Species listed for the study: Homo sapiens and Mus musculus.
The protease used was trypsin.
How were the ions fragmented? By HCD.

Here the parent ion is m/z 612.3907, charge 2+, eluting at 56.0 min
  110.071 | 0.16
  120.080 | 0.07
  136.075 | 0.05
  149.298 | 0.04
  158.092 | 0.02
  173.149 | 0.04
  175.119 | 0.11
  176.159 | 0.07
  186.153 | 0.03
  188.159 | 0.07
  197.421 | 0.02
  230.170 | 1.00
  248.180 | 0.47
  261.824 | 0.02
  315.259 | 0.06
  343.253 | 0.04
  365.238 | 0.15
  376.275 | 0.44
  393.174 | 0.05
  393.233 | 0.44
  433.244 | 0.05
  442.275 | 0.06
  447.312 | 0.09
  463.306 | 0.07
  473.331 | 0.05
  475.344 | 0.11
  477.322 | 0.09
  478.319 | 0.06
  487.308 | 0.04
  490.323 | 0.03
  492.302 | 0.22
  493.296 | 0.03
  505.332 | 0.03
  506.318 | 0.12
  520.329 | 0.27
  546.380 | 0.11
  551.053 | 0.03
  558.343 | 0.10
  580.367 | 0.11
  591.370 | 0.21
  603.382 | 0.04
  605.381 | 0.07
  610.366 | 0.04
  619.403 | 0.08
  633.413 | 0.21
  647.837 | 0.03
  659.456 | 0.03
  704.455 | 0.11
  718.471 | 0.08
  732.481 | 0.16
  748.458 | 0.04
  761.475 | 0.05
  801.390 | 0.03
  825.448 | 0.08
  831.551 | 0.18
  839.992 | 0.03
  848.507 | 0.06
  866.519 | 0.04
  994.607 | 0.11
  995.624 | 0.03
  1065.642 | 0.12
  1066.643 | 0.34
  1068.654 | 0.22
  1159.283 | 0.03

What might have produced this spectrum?
(tmt)-YVVLGSK(tmt) (firm, 99%)

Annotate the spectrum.
  376.275 y1
  463.306 y2
  520.329 y3
  633.413 y4
  732.481 y5
  831.551 y6
  393.233 b1
  492.302 b2
  591.370 b3
  704.455 b4
  761.475 b5
  848.507 b6
  365.238 a1
  603.382 p-18^2
  136.075 immonium Y
  230.170 intact tag

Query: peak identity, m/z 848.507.
m/z 848.507 is b6: the first 6 residues (YVVLGS), charge 1+.

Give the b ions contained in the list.
b1, b2, b3, b4, b5 and b6.